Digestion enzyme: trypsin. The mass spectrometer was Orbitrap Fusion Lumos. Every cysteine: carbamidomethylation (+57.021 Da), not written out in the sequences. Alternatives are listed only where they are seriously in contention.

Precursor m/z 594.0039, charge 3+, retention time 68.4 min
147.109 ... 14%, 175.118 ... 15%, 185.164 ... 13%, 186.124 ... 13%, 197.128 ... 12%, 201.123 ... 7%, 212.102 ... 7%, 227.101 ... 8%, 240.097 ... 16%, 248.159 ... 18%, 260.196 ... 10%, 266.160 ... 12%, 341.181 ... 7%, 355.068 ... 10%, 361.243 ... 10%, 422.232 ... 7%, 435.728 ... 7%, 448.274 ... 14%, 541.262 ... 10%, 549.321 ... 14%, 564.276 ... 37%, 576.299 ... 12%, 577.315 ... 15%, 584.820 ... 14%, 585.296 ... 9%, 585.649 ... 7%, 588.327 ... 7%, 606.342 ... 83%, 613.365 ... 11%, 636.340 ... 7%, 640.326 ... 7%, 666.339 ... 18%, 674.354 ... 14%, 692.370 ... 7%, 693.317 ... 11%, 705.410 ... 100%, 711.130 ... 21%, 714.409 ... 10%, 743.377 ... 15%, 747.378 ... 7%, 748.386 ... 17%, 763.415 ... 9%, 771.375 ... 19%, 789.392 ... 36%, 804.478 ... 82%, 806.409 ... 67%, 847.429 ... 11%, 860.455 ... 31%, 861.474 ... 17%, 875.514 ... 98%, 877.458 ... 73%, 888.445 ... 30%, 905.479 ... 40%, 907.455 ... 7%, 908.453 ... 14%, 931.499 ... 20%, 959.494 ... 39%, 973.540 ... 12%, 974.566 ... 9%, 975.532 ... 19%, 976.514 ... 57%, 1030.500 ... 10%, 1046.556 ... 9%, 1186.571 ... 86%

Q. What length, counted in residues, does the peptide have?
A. Its length is 17 residues.

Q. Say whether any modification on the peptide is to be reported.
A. No, none to report.

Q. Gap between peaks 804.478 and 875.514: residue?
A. The gap is 71.036, which matches alanine (A), residue mass 71.037.

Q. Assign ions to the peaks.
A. 147.109 -> y1; 201.123 -> LS internal; 227.101 -> PE internal; 248.159 -> y2; 266.160 -> b2; 361.243 -> y3; 448.274 -> y4; 541.262 -> PELSN internal; 549.321 -> y5; 588.327 -> y12++; 606.342 -> y6; 640.326 -> PELSNV internal; 674.354 -> b6-H2O; 692.370 -> b6; 705.410 -> y7; 804.478 -> y8; 806.409 -> b7; 875.514 -> y9; 888.445 -> b8-NH3; 905.479 -> b8; 959.494 -> b9-NH3; 976.514 -> b9

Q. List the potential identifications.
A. HKPELSNVAVVGTSLTK (confident)